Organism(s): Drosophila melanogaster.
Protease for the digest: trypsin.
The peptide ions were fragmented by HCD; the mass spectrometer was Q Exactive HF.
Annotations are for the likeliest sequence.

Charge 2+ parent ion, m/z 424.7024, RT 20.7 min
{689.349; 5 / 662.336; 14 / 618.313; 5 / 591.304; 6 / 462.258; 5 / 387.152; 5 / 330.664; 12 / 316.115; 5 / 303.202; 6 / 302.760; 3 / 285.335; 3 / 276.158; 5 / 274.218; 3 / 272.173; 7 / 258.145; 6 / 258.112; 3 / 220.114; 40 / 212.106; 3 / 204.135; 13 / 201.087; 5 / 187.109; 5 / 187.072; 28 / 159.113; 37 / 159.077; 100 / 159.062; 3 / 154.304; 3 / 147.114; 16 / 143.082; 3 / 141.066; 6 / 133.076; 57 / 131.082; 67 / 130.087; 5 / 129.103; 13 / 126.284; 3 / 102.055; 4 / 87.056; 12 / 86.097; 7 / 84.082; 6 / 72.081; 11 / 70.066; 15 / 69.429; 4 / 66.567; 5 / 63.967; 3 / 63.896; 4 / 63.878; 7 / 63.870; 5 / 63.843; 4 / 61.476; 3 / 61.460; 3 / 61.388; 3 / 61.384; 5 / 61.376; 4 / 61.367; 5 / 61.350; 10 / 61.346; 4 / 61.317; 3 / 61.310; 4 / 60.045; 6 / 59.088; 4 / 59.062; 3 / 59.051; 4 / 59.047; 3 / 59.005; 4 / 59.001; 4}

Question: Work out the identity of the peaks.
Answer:
* 147.114 = y1
* 276.158 = y2
* 462.258 = y4
* 591.304 = y5
* 662.336 = y6
* 187.072 = b2
* 258.112 = b3
* 387.152 = b4
* 129.103 = y1-H2O
* 130.087 = y1-NH3
* 258.145 = y2-H2O
* 159.077 = a2
* 60.045 = imm S
* 72.081 = imm V
* 84.082 = imm K-NH3
* 102.055 = imm E

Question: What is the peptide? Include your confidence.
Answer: DAAESVEK
Posterior probability: 0.99

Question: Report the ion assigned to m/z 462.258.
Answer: The peak at m/z 462.258 comes from y4, that is, the last 4 residues (SVEK), charge 1+.

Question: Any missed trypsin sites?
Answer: None were missed.

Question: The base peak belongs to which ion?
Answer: The signal at m/z 159.077 corresponds to a2, namely the first 2 residues (DA), charge 1+, minus CO.

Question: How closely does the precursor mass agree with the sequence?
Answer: Calc. m/z 424.7034, error -2.4 ppm.